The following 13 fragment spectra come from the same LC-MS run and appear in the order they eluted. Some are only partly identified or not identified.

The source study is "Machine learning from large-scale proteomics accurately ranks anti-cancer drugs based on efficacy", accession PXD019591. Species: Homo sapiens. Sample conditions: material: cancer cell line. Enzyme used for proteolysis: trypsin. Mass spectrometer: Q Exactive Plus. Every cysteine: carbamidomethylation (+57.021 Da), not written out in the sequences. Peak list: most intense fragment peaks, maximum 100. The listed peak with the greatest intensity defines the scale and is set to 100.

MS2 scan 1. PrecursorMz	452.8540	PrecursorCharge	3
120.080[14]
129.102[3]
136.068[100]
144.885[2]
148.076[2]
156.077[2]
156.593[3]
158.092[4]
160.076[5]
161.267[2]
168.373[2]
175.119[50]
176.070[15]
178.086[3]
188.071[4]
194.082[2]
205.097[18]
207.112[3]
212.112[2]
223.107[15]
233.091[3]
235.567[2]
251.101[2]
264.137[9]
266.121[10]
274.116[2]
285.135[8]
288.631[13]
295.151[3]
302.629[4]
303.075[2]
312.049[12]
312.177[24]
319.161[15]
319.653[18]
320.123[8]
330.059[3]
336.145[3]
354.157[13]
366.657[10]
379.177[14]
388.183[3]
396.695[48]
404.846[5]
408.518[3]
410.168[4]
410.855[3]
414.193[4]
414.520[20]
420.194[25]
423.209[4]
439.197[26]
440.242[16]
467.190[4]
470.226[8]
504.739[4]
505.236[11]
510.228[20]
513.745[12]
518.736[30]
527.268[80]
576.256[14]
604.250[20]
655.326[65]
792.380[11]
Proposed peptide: S[Phospho]YSFHQSQHR
How sure: uncertain
Other contenders: SYS[Phospho]FHQSQHR - uncertain
The doubt is over which residue is modified.
Species: Homo sapiens
Identified fragments, assuming the first: 527.268 -> y4 | 655.326 -> y5 | 175.119 -> y1 | 396.695 -> y6^2 | 420.194 -> precursor-H3PO4^3 | 312.177 -> y2 | 604.250 -> b5-H3PO4 | 319.653 -> y5-NH3^2 | 319.161 -> y5-H2O^2 | 223.107 -> internal YS-CO | 120.080 -> F immonium | 513.745 -> y8^2 | 792.380 -> y6 | 505.236 -> y8-NH3^2 | 366.657 -> b6-H3PO4^2 | 264.137 -> y4^2 | 320.123 -> b3-H3PO4 | 285.135 -> internal FH | 470.226 -> y7^2 | 504.739 -> y8-H2O^2 | 158.092 -> y1-NH3 | 423.209 -> y3-NH3 | 302.629 -> b5-H3PO4^2 | 467.190 -> b4-H3PO4 | 410.168 -> b7-H3PO4^2 | 233.091 -> b2-H3PO4 | 388.183 -> y6-NH3^2 | 156.593 -> y2^2 | 295.151 -> y2-NH3 | 251.101 -> internal YS | 303.075 -> a2

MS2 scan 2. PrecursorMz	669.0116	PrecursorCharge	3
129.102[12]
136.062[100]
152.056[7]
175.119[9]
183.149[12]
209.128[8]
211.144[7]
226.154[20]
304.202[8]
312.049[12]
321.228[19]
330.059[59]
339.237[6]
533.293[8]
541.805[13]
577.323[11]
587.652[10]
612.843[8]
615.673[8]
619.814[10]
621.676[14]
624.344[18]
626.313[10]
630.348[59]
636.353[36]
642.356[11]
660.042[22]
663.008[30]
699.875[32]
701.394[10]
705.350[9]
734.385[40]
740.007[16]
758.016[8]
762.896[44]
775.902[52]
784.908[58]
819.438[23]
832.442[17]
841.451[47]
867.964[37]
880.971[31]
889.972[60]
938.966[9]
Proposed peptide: KPLTS[Phospho]SSAAPQRPISTQR
How sure: probable
Matched intensity: 44% | Species: Homo sapiens | Order not fixed by the main ion series: T4-S5, P10-R12, P13-Q17
Identified fragments: 889.972 -> y17-H3PO4^2 | 784.908 -> y15-H3PO4^2 | 841.451 -> y16-H3PO4^2 | 734.385 -> y14-H3PO4^2 | 636.353 -> precursor-H3PO4^3 | 699.875 -> y13^2 | 663.008 -> precursor-H2O^3 | 226.154 -> b2 | 321.228 -> b3-H2O | 541.805 -> y9^2 | 183.149 -> internal PL-CO | 577.323 -> y10^2 | 701.394 -> y6 | 626.313 -> y17^3 | 938.966 -> y17^2 | 175.119 -> y1 | 533.293 -> y9-NH3^2 | 612.843 -> y11^2 | 209.128 -> b2-NH3 | 211.144 -> internal PL | 339.237 -> b3

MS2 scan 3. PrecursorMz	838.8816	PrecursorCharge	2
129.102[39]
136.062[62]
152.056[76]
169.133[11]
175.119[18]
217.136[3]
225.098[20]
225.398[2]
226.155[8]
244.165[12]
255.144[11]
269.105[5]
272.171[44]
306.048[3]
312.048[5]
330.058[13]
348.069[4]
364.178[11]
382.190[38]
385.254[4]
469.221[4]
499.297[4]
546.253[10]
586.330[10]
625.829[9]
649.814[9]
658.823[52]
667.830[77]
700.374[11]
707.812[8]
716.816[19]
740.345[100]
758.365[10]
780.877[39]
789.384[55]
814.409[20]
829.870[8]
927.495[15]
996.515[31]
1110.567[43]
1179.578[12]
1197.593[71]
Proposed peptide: LMHSNS[Phospho]LNNSNIPR
How sure: secure
Matched intensity: 47% | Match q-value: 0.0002 | Species: Homo sapiens | Order not fixed by the main ion series: L1-M2, N5-S6
Identified fragments: 667.830 -> y12-H3PO4^2 | 1197.593 -> y11-H3PO4 | 272.171 -> y2 | 1110.567 -> y10-H3PO4 | 382.190 -> b3 | 996.515 -> y9-H3PO4 | 225.098 -> internal HS | 814.409 -> y7 | 716.816 -> y12^2 | 175.119 -> y1 | 927.495 -> y8 | 255.144 -> y2-NH3 | 364.178 -> b3-H2O | 700.374 -> y6 | 586.330 -> y5 | 707.812 -> y12-H2O^2 | 829.870 -> precursor-H2O^2 | 269.105 -> internal MH | 469.221 -> b4 | 499.297 -> y4 | 385.254 -> y3 | 217.136 -> a2

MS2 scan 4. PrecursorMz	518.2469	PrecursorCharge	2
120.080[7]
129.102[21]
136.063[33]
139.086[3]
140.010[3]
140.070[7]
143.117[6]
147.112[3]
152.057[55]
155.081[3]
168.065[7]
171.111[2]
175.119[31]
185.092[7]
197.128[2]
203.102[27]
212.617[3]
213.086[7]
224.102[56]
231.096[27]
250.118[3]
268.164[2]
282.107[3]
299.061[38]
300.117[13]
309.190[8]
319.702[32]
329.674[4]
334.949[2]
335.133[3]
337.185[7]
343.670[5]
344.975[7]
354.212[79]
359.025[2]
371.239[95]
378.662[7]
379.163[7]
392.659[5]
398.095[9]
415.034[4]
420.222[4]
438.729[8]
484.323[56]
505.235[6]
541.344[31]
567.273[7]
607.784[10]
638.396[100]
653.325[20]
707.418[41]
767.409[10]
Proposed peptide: TES[Phospho]PGIPVR
How sure: secure
Matched intensity: 61% | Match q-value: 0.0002 | Species: Homo sapiens | Order not fixed by the main ion series: T1-E2, P7-V8
Identified fragments: 638.396 -> y6 | 371.239 -> y3 | 354.212 -> y3-NH3 | 484.323 -> y4 | 707.418 -> y7-H3PO4 | 319.702 -> y6^2 | 175.119 -> y1 | 541.344 -> y5 | 203.102 -> a2 | 231.096 -> b2 | 300.117 -> b3-H3PO4 | 398.095 -> b3 | 213.086 -> b2-H2O | 567.273 -> b6-H3PO4 | 143.117 -> internal GI-CO | 155.081 -> internal PG | 268.164 -> internal PGI | 197.128 -> internal PV | 171.111 -> internal GI

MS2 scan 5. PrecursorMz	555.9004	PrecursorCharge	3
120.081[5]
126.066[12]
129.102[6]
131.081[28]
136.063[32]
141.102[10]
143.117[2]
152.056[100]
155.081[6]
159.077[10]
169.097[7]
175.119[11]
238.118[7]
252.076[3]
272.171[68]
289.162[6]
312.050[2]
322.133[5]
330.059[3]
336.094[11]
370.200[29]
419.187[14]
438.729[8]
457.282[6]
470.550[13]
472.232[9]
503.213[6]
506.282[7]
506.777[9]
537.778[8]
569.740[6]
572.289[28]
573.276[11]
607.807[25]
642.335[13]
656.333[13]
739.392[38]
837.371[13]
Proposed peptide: SAPAS[Phospho]PTHPGLMS[Phospho]PR
How sure: probable
Other contenders: S[Phospho]APASPTHPGLMS[Phospho]PR - outside chance
The doubt is over which residue is modified.
Matched intensity: 50% | Species: Homo sapiens | Order not fixed by the main ion series: S1-A2, P3-H8, P9-S13
Identified fragments, assuming the first: 272.171 -> y2 | 739.392 -> y7-H3PO4 | 370.200 -> y7-H3PO4^2 | 131.081 -> a2 | 419.187 -> y7^2 | 642.335 -> y6-H3PO4 | 837.371 -> y7 | 336.094 -> internal PAS[Phospho] | 175.119 -> y1 | 141.102 -> internal AP-CO | 159.077 -> b2 | 472.232 -> y4-H3PO4 | 537.778 -> y10-H3PO4^2 | 438.729 -> y8-H3PO4^2 | 238.118 -> b3-H2O | 169.097 -> internal AP | 503.213 -> y13^3 | 155.081 -> internal PG

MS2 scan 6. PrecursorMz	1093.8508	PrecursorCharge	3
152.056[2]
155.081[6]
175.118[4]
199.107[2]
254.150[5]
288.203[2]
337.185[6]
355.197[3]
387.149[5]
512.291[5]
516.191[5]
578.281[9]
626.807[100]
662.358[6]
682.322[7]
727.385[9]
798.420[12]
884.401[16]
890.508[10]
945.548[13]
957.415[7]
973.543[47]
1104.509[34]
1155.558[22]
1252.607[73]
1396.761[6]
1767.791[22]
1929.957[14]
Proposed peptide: T[Phospho]PPRDLPTIPGVTSPSSDEPPMEASQSHLR
How sure: uncertain
Other contenders: TPPRDLPTIPGVTS[Phospho]PSSDEPPMEASQSHLR - outside chance; TPPRDLPT[Phospho]IPGVTSPSSDEPPMEASQSHLR - outside chance
The doubt is over which residue is modified.
Species: Homo sapiens
Identified fragments, assuming the first: 626.807 -> y11^2 | 1252.607 -> y11 | 973.543 -> b9-H3PO4 | 1767.791 -> y16 | 1155.558 -> y10 | 884.401 -> y16^2 | 1929.957 -> b19-H3PO4 | 798.420 -> y7 | 578.281 -> y10^2 | 727.385 -> y6 | 682.322 -> y12-H2O^2 | 155.081 -> internal PG | 662.358 -> b6-H3PO4 | 516.191 -> internal PSSDE | 512.291 -> y4 | 387.149 -> internal PSSD | 254.150 -> internal PGV | 175.118 -> y1 | 355.197 -> internal PGVT | 288.203 -> y2 | 199.107 -> internal PT

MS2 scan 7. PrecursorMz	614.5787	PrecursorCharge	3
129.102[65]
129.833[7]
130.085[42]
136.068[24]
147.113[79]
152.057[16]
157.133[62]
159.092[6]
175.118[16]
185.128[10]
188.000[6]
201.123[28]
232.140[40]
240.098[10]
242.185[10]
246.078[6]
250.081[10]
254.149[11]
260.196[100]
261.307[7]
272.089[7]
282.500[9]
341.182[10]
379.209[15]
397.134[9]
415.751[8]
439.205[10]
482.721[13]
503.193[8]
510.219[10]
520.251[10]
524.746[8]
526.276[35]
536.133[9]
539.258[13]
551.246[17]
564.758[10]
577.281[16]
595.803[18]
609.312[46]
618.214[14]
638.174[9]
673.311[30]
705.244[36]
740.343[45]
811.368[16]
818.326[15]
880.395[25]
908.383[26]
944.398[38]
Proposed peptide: S[Phospho]S[Phospho]STELLSHYDSDIK
How sure: outside chance
Other contenders: SS[Phospho]S[Phospho]TELLSHYDSDIK - outside chance; S[Phospho]SS[Phospho]TELLSHYDSDIK - outside chance; SS[Phospho]ST[Phospho]ELLSHYDSDIK - outside chance
The doubt is over which residue is modified.
Identified fragments, assuming the first: 260.196 -> y2 | 147.113 -> y1 | 129.102 -> y1-H2O | 740.343 -> y6 | 130.085 -> y1-NH3 | 595.803 -> y10^2 | 577.281 -> y5 | 482.721 -> y8^2 | 539.258 -> y9^2 | 242.185 -> y2-H2O | 439.205 -> y7^2

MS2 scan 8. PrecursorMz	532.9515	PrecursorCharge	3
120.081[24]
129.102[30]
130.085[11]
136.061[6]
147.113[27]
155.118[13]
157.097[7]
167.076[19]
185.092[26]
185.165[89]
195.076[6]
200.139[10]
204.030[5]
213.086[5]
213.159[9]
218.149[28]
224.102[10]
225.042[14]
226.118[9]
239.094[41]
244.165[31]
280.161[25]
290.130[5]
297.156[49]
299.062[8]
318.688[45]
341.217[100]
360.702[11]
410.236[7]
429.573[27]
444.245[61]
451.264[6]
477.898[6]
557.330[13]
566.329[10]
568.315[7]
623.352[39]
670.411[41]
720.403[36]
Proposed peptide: VLPSISLS[Phospho]PGPQPPK
How sure: uncertain
Other contenders: VLPSIS[Phospho]LSPGPQPPK - outside chance; VLPS[Phospho]ISLSPGPQPPK - outside chance
The doubt is over which residue is modified.
Species: Homo sapiens
Identified fragments, assuming the first: 341.217 -> y3 | 185.165 -> a2 | 623.352 -> y6 | 720.403 -> y7 | 244.165 -> y2 | 129.102 -> y1-H2O | 147.113 -> y1 | 360.702 -> y7^2 | 130.085 -> y1-NH3 | 566.329 -> y5 | 213.159 -> b2 | 451.264 -> y4-H2O

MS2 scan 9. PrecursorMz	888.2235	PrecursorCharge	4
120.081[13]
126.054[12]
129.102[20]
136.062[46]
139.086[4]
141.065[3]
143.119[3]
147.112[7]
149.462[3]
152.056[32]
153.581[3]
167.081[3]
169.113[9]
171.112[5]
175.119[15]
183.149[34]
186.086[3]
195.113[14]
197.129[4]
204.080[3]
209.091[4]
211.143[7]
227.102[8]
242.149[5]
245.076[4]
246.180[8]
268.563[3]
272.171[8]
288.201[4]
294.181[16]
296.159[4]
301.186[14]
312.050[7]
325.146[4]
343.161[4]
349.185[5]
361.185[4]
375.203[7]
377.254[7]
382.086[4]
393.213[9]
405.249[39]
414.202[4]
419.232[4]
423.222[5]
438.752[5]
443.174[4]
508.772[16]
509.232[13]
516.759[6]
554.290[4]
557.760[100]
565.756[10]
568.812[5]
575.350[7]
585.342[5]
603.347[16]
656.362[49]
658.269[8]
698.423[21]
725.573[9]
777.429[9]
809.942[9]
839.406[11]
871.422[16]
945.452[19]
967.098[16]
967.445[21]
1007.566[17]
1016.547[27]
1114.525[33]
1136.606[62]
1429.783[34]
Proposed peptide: KAQHLSATVAEPPVPPPLPPPTPLPPPS[Phospho]PPSEVK
How sure: probable
Matched intensity: 51% | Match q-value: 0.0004 | Species: Homo sapiens | Order not fixed by the main ion series: K1-T8, V9-A10, P12-V14, P15-L24, P26-S28, P29-E32
Identified fragments: 557.760 -> y10^2 | 1136.606 -> b11 | 656.362 -> y6 | 405.249 -> internal PPPL | 1429.783 -> b14 | 1114.525 -> y10 | 1016.547 -> y10-H3PO4 | 129.102 -> y1-H2O | 1007.566 -> b10 | 603.347 -> internal PLPPPT | 294.181 -> internal PPV | 508.772 -> y10-H3PO4^2 | 509.232 -> y9^2 | 809.942 -> y16-H3PO4^2 | 393.213 -> internal PPPT | 246.180 -> y2 | 147.112 -> y1 | 423.222 -> internal EPPV | 585.342 -> internal PPVPPP | 568.812 -> b11^2 | 419.232 -> b8^2 | 296.159 -> internal PPT

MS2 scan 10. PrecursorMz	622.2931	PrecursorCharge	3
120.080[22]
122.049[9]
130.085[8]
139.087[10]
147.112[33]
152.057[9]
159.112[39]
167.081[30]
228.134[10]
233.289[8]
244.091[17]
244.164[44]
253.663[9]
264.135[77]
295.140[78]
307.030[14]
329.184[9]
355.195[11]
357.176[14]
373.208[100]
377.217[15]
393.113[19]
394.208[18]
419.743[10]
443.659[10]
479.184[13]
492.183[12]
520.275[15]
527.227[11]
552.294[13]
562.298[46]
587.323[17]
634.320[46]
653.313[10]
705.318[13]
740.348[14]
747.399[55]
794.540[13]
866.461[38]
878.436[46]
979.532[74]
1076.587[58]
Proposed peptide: S[Phospho]PQVPAAQQMLNFPEK
How sure: secure
Matched intensity: 49% | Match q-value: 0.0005 | Species: Homo sapiens | Order not fixed by the main ion series: S1-Q3, P5-Q9, P14-E15
Identified fragments: 373.208 -> y3 | 295.140 -> b3-H3PO4 | 747.399 -> y6 | 634.320 -> y5 | 878.436 -> y7 | 562.298 -> b6-H3PO4 | 147.112 -> y1 | 167.081 -> b2-H3PO4 | 120.080 -> F immonium | 393.113 -> b3 | 394.208 -> b4-H3PO4 | 520.275 -> y4 | 492.183 -> b4 | 355.195 -> y3-H2O | 228.134 -> internal QV | 130.085 -> y1-NH3

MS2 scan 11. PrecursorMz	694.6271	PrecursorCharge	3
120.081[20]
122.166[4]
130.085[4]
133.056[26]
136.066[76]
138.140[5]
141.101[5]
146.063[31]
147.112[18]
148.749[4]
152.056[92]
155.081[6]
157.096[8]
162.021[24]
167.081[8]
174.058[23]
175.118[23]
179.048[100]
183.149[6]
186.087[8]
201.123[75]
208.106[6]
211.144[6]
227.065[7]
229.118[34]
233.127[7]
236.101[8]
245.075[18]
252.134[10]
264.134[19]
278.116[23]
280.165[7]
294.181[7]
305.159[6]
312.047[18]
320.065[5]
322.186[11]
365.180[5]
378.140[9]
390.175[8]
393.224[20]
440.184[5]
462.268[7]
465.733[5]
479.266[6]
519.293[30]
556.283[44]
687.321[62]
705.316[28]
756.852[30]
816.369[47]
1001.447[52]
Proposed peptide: DLSSS[Phospho]PPGPYGQEMYAFR
How sure: favoured
Other contenders: DLS[Phospho]SSPPGPYGQEMYAFR - outside chance; DLSS[Phospho]SPPGPYGQEMYAFR - outside chance
The doubt is over which residue is modified.
Species: Homo sapiens
Identified fragments, assuming the first: 201.123 -> a2 | 687.321 -> y5 | 1001.447 -> y8 | 816.369 -> y6 | 556.283 -> y4 | 229.118 -> b2 | 756.852 -> y13^2 | 175.118 -> y1 | 393.224 -> y3 | 120.081 -> F immonium | 322.186 -> y2 | 252.134 -> internal PPG | 305.159 -> y2-NH3

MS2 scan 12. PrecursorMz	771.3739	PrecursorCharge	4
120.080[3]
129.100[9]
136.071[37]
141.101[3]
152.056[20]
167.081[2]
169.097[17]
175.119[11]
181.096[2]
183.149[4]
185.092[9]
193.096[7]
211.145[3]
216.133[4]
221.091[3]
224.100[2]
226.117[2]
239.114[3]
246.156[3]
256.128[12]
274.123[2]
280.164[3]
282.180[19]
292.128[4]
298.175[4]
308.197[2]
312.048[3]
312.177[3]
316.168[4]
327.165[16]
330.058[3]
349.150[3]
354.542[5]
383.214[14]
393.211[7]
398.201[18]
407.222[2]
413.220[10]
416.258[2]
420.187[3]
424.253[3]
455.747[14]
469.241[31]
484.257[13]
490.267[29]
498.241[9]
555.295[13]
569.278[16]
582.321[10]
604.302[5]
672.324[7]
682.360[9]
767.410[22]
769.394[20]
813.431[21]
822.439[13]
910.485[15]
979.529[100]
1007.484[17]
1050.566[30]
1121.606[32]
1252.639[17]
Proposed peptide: SKSLS[Phospho]PS[Phospho]LLGYQQPALMAAPLSLADAHR
How sure: uncertain
Other contenders: SKSLS[Phospho]PSLLGY[Phospho]QQPALMAAPLSLADAHR - outside chance; SKS[Phospho]LSPS[Phospho]LLGYQQPALMAAPLSLADAHR - outside chance; SKS[Phospho]LSPSLLGY[Phospho]QQPALMAAPLSLADAHR - outside chance
The doubt is over which residue is modified.
Species: Homo sapiens
Identified fragments, assuming the first: 979.529 -> y9 | 1121.606 -> y11 | 1050.566 -> y10 | 490.267 -> y9^2 | 767.410 -> y15^2 | 769.394 -> y7 | 282.180 -> internal PAL | 169.097 -> internal PA | 1252.639 -> y12 | 569.278 -> y5 | 383.214 -> y3 | 555.295 -> internal PALMAA | 484.257 -> internal PALMA | 822.439 -> y16-H2O^2 | 175.119 -> y1 | 413.220 -> internal PALM | 582.321 -> b6-H3PO4 | 682.360 -> y6 | 498.241 -> y4 | 193.096 -> internal GY-CO | 316.168 -> internal ALM | 292.128 -> b5^2 | 216.133 -> b2 | 183.149 -> internal PL-CO | 298.175 -> internal PLS | 280.164 -> internal PLS-H2O | 141.101 -> internal PA-CO | 420.187 -> internal YQQ | 312.177 -> y2 | 211.145 -> internal PL | 221.091 -> internal GY | 349.150 -> internal GYQ | 274.123 -> internal MAA | 226.117 -> internal QP

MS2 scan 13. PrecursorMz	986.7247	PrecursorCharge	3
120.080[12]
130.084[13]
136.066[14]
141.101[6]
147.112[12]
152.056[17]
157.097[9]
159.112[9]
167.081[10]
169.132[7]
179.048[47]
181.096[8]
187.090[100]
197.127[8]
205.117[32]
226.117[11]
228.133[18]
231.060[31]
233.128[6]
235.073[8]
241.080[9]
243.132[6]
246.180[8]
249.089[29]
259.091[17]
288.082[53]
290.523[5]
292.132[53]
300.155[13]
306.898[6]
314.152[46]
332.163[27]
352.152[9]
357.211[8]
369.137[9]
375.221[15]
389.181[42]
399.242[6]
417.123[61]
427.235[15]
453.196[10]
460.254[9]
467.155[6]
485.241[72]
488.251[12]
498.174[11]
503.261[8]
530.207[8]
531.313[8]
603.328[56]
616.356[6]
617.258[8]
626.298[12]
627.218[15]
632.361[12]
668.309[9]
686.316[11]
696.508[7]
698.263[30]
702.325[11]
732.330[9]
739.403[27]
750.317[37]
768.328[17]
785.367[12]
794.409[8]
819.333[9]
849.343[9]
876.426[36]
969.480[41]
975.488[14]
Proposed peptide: DDGELGGNFLHSFQNDNYS[Phospho]PSMTM[Oxidation]SV
How sure: favoured
Other contenders: DDGELGGNFLHSFQNDNY[Phospho]SPSMTM[Oxidation]SV - outside chance; DDGELGGNFLHS[Phospho]FQNDNYSPSMTM[Oxidation]SV - outside chance
The doubt is over which residue is modified.
Species: Homo sapiens
Identified fragments, assuming the first: 417.123 -> b4 | 288.082 -> b3 | 750.317 -> y7-H2O | 205.117 -> y2 | 231.060 -> b2 | 768.328 -> y7 | 120.080 -> F immonium | 453.196 -> y4 | 352.152 -> y3 | 530.207 -> b5